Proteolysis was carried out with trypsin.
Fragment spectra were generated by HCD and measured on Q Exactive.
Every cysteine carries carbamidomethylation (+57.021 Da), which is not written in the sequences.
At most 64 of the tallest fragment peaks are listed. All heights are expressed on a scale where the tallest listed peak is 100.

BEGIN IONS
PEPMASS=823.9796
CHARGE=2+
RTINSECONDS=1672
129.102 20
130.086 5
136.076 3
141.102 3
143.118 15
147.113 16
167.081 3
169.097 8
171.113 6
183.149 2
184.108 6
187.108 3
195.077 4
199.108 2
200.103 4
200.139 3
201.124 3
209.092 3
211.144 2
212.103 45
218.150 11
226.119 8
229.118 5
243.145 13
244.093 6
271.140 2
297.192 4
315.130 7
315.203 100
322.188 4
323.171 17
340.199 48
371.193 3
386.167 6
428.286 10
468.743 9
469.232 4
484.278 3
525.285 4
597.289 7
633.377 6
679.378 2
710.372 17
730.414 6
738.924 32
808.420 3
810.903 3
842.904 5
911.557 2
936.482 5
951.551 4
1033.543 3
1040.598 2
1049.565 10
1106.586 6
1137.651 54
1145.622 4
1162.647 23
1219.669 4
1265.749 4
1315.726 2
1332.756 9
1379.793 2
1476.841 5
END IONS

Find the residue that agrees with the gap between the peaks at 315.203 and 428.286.
They sit 113.083 apart, and that matches leucine or isoleucine (L/I) (residue mass 113.084).

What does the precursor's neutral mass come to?
Multiplying (m/z − 1.00728) by 2 gives a neutral mass of 1645.945 Da.

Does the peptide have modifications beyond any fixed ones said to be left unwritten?
Nope.

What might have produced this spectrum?
GIPNKPELEQIIPAK
Chance of being right: 99%

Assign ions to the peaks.
147.113 is y1; 218.150 is y2; 315.203 is y3; 428.286 is y4; 911.557 is y8; 1040.598 is y9; 1137.651 is y10; 1265.749 is y11; 633.377 is y11++; 1379.793 is y12; 1476.841 is y13; 738.924 is y13++; 171.113 is b2; 1106.586 is b10; 1219.669 is b11; 1332.756 is b12; 129.102 is y1-H2O; 130.086 is y1-NH3; 200.139 is y2-H2O; 201.124 is y2-NH3; 297.192 is y3-H2O; 730.414 is y13-NH3++; 1315.726 is b12-NH3; 143.118 is a2; 141.102 is internal-PA-CO; 169.097 is internal-PA; 183.149 is internal-IP-CO; 184.108 is internal-PN-CO; 211.144 is internal-IP; 212.103 is internal-PN; 243.145 is internal-NK; 340.199 is internal-PNK; 371.193 is internal-LEQ; 469.232 is internal-PELE; 484.278 is internal-LEQI; 597.289 is internal-PELEQ; 679.378 is internal-PNKPEL; 710.372 is internal-PELEQI

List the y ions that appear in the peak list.
y1, y2, y3, y4, y8, y9, y10, y11, y12 and y13.

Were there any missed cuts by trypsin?
Missed sites: 0.

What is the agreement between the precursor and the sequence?
Theoretical m/z = 823.9774, thus error = +2.6 ppm.